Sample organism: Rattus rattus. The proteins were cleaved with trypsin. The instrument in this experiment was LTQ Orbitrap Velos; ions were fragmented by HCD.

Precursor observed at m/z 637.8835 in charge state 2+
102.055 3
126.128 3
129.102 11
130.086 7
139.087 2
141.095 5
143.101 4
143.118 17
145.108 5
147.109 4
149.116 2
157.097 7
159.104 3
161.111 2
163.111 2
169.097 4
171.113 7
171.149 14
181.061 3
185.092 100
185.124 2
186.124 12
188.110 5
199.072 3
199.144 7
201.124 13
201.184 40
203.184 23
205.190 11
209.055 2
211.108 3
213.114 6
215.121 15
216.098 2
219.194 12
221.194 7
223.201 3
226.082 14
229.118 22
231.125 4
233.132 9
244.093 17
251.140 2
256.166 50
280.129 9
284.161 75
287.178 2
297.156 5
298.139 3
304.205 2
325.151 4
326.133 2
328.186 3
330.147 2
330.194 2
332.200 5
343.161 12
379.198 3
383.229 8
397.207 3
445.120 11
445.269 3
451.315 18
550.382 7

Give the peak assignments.
102.055 [imm(E)] | 157.097 [a2] | 185.092 [b2] | 256.166 [a3] | 284.161 [b3] | 325.151 [int VEN-H2O] | 328.186 [int VVE] | 343.161 [int VEN] | 383.229 [b4] | 451.315 [y1] | 550.382 [y2]

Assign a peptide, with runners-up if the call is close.
(+42.01)-AAVVENVVK(+304.21), probability 0.99